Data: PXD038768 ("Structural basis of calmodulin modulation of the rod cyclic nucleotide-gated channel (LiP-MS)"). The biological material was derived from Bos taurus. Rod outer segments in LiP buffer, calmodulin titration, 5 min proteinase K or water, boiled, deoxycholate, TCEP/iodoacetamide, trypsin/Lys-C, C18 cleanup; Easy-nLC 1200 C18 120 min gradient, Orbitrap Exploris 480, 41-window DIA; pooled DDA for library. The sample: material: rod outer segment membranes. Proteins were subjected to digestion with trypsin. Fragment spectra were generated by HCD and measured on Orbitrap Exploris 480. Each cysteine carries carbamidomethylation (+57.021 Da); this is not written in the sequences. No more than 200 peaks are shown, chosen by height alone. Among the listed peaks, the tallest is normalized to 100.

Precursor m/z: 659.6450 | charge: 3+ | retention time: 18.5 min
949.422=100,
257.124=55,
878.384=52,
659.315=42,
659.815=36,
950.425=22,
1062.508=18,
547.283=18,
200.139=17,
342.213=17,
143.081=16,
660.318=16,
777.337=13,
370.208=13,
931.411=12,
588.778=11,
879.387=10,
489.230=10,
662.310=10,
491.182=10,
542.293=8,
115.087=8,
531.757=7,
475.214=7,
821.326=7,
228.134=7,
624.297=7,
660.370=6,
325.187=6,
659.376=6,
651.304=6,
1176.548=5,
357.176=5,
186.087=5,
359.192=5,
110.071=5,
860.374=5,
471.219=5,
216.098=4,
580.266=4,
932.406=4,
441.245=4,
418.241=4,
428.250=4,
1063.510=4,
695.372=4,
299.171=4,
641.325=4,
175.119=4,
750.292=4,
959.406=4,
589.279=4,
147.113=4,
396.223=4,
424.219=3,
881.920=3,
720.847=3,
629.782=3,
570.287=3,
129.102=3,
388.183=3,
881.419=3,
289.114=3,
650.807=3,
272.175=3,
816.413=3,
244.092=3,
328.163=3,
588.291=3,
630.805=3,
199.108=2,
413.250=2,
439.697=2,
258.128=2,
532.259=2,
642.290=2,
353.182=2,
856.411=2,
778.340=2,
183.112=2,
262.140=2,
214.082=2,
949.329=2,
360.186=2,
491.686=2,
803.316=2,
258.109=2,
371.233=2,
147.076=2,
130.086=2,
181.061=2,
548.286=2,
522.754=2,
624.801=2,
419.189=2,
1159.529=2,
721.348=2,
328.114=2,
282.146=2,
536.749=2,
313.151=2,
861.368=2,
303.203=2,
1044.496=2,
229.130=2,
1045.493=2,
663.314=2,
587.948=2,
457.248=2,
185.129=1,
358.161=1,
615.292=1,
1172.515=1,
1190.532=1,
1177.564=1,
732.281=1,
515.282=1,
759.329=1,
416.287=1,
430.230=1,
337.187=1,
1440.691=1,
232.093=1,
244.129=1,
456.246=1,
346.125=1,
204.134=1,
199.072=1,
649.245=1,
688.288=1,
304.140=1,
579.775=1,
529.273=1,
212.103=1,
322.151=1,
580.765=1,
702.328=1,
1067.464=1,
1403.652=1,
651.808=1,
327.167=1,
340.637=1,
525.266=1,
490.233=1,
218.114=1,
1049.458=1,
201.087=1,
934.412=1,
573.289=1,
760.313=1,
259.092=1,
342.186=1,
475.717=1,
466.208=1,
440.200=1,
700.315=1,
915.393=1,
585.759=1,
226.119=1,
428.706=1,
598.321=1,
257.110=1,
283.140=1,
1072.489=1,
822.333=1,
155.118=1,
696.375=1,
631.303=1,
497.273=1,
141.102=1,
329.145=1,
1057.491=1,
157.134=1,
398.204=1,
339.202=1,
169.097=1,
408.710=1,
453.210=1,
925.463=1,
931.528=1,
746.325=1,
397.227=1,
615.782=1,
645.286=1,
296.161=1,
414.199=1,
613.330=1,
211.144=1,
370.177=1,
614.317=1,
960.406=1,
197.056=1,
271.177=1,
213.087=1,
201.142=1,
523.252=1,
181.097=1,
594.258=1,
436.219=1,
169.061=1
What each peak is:
y(1) +K: 147.11
y(2) +D: 262.14
y(3) +P: 359.19
y(4) +A: 430.23
y(6) +PA: 598.32
y(7) +P: 695.37
y(9) +ET: 925.46
y(14): 1440.69
y(14)^2: 720.85
y(17)^2 +PSH: 881.42
y(17)^3: 587.95
b(2) +SQ: 216.10
b(3) +P: 313.15
y(1)-H2O: 129.10
y(1)-NH3: 130.09
y(2)-H2O: 244.13
y(10)-H2O^2: 522.75
b(2)-NH3: 199.07
imm H: 110.07
y(10)-H2O^2 13C: 523.25
y(7) 13C: 696.38
y(14)^2 13C: 721.35
y(17)^2 13C: 881.92
Likeliest peptide: SQPSHPSGHHETPPAAPDK
Conf.: very likely
Mods: none
Precursor mass error: -0.2 ppm
Taxon: Bos taurus